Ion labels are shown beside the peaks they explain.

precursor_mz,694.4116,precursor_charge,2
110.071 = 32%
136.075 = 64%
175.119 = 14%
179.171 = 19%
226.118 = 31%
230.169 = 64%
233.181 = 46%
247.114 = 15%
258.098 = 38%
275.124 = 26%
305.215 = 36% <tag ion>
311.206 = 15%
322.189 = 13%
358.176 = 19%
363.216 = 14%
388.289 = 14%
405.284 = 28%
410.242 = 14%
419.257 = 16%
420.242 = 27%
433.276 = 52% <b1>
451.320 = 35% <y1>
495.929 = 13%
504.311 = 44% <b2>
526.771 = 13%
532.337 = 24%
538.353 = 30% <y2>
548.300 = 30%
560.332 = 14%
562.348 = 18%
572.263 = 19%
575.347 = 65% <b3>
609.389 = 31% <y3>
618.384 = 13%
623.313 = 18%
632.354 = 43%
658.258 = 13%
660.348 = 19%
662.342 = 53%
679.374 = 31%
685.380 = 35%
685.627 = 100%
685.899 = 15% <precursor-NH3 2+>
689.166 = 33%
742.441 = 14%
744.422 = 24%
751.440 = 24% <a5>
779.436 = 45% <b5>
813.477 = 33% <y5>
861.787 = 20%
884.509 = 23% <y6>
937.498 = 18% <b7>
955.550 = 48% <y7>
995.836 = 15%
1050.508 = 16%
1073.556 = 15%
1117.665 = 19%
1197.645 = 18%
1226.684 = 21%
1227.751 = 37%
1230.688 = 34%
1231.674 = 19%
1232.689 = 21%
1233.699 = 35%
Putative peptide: (tmtpro)-QAAGFASK(tmtpro)
Confidence: 0.99
Modified residues: a TMTpro tag on the N-terminus and a TMTpro tag on K8 | Elemental formula: C50[13C]14H104N12[15N]4O17 | Bond coverage: 6 of 7 | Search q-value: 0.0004 | Protein's organism: Homo sapiens | Order taken from the database: G4-F5

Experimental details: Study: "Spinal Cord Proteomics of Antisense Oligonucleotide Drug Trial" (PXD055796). Sample: Homo sapiens. The proteins had been digested by trypsin. MS2 spectra: HCD, acquired on Orbitrap Astral.